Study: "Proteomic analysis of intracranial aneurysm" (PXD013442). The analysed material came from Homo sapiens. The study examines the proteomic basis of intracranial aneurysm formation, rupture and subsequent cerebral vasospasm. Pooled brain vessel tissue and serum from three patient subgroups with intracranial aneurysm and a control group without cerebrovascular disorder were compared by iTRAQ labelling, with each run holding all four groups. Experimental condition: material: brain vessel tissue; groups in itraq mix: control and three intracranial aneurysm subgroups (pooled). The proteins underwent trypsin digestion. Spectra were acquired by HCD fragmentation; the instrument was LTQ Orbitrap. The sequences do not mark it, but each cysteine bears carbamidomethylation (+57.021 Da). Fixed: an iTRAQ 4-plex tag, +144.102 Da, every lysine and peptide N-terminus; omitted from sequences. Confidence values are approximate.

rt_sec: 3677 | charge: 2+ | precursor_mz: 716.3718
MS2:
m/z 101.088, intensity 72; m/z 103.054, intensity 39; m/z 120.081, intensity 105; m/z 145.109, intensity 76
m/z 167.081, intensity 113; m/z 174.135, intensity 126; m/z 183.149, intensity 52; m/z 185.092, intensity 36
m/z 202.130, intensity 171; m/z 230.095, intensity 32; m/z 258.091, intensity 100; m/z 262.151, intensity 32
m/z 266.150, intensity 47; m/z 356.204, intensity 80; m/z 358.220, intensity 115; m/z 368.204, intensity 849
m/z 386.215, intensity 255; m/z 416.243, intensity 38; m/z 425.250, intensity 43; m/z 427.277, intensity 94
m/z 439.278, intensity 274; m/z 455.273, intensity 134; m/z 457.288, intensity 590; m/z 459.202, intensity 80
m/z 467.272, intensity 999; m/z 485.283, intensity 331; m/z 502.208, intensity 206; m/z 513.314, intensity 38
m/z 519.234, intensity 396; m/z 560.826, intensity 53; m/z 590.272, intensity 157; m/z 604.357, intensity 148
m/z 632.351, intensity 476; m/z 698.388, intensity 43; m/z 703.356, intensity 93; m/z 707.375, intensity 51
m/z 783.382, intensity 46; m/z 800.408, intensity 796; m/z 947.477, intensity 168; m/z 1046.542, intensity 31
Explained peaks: 120.08 immonium F | 145.11 intact tag | 167.08 int. PS-H2O | 174.14 a1 | 185.09 int. PS | 202.13 b1 | 230.10 int. PC-CO | 258.09 int. PC | 262.15 y2 | 358.22 a3 | 368.20 b3-H2O | 386.22 b3 | 457.29 a4 | 467.27 b4-H2O | 485.28 b4 | 502.21 y4-NH3 | 519.23 y4 | 590.27 y5 | 604.36 a5 | 632.35 b5 | 703.36 y6 | 707.38 prec-H2O 2+ | 783.38 y7-NH3 | 800.41 y7 | 947.48 y8 | 1046.54 y9
Candidate: GPSVFPLAPCSR
Probability: 0.90
Modified residues: only the fixed ones
Formula: C61[13C]3H102N17[15N]O17S
Calculated mass: 1430.7462 Da
Mass error: -12.0 ppm
Stretches of unproven order: P2-S3, P9-C10, S11-R12